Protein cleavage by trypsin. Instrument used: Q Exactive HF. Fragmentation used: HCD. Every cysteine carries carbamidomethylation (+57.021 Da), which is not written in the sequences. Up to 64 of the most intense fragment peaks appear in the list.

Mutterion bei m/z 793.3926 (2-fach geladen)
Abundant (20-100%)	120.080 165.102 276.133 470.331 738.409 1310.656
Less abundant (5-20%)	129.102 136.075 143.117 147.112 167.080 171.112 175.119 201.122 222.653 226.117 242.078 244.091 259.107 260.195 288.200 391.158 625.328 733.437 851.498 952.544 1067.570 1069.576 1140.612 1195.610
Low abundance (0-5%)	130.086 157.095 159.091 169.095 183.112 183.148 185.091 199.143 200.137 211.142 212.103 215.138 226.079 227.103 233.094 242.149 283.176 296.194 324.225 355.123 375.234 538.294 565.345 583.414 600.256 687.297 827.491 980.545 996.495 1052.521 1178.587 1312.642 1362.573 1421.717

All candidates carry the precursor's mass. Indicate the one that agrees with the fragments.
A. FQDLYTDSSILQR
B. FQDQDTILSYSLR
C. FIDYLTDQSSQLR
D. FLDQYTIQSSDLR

B fits best. Ion types: b and y; matched: 5 for A, 13 for B, 2 for C and 2 for D.

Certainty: 99%
Explained peaks:
ion	m/z
y1	175.119
y2	288.200
y3	375.234
y4	538.294
y5	625.328
y6	738.409
y7	851.498
y8	952.544
y9	1067.570
y10	1195.610
y11	1310.656
b2	276.133
b3	391.158
y10-NH3	1178.587
b2-NH3	259.107
int LS-H2O	183.112
int LS	201.122
int TI	215.138
int QD	244.091
imm F	120.080
imm Y	136.075